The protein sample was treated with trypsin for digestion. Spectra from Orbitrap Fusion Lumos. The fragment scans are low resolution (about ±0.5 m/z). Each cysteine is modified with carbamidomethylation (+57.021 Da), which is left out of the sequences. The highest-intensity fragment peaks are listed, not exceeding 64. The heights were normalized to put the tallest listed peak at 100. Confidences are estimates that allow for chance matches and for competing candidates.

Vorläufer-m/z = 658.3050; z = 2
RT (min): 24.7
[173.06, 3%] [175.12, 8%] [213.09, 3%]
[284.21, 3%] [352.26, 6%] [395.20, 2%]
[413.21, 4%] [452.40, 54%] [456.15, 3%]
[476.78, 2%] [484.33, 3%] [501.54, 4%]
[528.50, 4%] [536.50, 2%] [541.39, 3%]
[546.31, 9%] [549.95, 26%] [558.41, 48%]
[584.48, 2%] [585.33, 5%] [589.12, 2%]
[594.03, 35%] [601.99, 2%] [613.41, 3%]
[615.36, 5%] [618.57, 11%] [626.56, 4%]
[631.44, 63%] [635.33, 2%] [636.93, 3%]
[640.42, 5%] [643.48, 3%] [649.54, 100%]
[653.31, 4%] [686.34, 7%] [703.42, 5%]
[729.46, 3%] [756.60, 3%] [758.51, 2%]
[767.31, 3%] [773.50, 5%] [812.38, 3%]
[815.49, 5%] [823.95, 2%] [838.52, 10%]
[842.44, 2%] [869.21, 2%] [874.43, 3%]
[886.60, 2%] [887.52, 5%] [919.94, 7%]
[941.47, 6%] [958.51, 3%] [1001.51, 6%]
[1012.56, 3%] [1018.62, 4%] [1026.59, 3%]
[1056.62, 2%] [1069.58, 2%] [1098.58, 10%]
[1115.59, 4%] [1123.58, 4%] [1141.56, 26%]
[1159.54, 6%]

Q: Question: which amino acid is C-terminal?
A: R, arginine.

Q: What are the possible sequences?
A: {"EAPDAEAWRDR": 0.99}

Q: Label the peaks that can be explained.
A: 173.06: a2 | 175.12: y1 | 395.20: b4-H2O | 413.21: b4 | 452.40: y7^2 | 484.33: b5 | 558.41: y9^2 | 594.03: y10^2 | 613.41: b6 | 615.36: y4-NH3 | 649.54: parent-H2O^2 | 686.34: y5-NH3 | 703.42: y5 | 815.49: y6-NH3 | 842.44: a8 | 1001.51: y8-NH3 | 1018.62: y8 | 1026.59: b9 | 1098.58: y9-NH3 | 1115.59: y9 | 1123.58: b10-H2O | 1141.56: b10

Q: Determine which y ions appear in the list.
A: y1, y5, y7, y8, y9 and y10.

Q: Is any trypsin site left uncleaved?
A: The chain stayed uncut after R9, which makes 1.

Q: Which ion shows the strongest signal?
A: The identity of the m/z 649.54 peak is parent-H2O^2: the whole peptide after loss of water.